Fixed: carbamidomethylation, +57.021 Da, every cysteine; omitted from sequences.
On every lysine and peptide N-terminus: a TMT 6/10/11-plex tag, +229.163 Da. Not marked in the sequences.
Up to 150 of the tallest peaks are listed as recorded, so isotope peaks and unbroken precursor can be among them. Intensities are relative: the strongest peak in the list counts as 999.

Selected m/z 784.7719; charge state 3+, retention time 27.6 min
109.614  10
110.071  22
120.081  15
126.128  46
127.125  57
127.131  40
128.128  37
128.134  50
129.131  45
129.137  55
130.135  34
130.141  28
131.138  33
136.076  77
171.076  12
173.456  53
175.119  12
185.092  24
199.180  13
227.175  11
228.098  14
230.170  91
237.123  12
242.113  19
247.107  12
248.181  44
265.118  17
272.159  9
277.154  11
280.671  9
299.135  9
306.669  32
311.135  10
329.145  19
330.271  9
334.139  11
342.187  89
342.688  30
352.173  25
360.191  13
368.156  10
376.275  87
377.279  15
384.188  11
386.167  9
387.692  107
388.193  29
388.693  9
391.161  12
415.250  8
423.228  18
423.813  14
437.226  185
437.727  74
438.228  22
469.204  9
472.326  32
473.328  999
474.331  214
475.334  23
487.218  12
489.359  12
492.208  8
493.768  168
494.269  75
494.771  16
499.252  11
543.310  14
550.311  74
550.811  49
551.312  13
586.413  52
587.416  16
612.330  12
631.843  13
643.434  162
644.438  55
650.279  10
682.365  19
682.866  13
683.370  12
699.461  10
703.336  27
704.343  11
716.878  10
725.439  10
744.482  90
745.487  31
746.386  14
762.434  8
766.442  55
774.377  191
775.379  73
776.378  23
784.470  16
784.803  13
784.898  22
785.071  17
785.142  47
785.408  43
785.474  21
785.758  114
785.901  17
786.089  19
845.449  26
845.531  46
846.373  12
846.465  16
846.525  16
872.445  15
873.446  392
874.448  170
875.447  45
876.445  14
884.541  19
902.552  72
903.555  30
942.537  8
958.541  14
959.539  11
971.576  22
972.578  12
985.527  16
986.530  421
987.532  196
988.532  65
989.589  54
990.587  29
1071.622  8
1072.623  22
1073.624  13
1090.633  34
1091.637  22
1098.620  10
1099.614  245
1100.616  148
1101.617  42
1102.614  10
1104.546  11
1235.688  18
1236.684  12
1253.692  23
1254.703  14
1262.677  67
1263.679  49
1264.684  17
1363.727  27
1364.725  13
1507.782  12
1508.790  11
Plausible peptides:
#1 ANQCAVLIYTSGTTGIPK - 0.99
PTMs: only the fixed ones
Theoretical neutral mass: 2351.2925 Da
Mass error: +0.6 ppm
Matched intensity: 72%
Cleavages seen: 16 of 17
Organism: Homo sapiens
Neutral mass: 2351.294 Da
Order taken from the database: A1-N2
Peak assignments: 126.13 reporter ion, 127.13 reporter ion, 127.13 reporter ion, 128.13 reporter ion, 128.13 reporter ion, 129.13 reporter ion, 129.14 reporter ion, 130.14 reporter ion, 130.14 reporter ion, 131.14 reporter ion, 136.08 Imm-Y, 199.18 internal LI-CO, 227.18 internal LI, 230.17 cleaved tag, 237.12 internal YT-CO, 247.11 internal YT-H2O, 265.12 internal YT, 272.16 internal TGI, 277.15 internal IY, 376.28 y1+, 377.28 y1+ M+1, 415.25 b2+, 473.33 y2+, 474.33 y2+ M+1, 475.33 y2+ M+2, 543.31 b3+, 586.41 y3+, 587.42 y3+ M+1, 643.43 y4+, 644.44 y4+ M+1, 703.34 b4+, 704.34 b4+ M+1, 744.48 y5+, 745.49 y5+ M+1, 746.39 a5+, 774.38 b5+, 775.38 b5+ M+1, 776.38 b5+ M+2, 845.45 a6+, 845.53 y6+, 873.45 b6+, 874.45 b6+ M+1, 875.45 b6+ M+2, 876.45 b6+ M+3, 884.54 y7-H2O+, 902.55 y7+, 903.56 y7+ M+1, 958.54 a7+, 959.54 a7+ M+1, 971.58 y8-H2O+, 972.58 y8-H2O+ M+1, 986.53 b7+, 987.53 b7+ M+1, 988.53 b7+ M+2, 989.59 y8+, 990.59 y8+ M+1, 1071.62 a8+, 1072.62 y9-H2O+, 1073.62 y9-H2O+ M+1, 1090.63 y9+, 1091.64 y9+ M+1, 1099.61 b8+, 1100.62 b8+ M+1, 1101.62 b8+ M+2, 1102.61 b8+ M+3, 1235.69 y10-H2O+, 1236.68 y10-H2O+ M+1, 1253.69 y10+, 1254.70 y10+ M+1, 1262.68 b9+, 1263.68 b9+ M+1, 1264.68 b9+ M+2, 1363.73 b10+, 1364.73 b10+ M+1, 1507.78 b12+, 1508.79 b12+ M+1

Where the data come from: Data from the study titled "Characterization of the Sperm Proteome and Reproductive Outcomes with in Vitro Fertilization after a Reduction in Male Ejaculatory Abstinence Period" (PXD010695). Sample organism: Homo sapiens. The proteins underwent trypsin digestion. Setup: Orbitrap Fusion, HCD.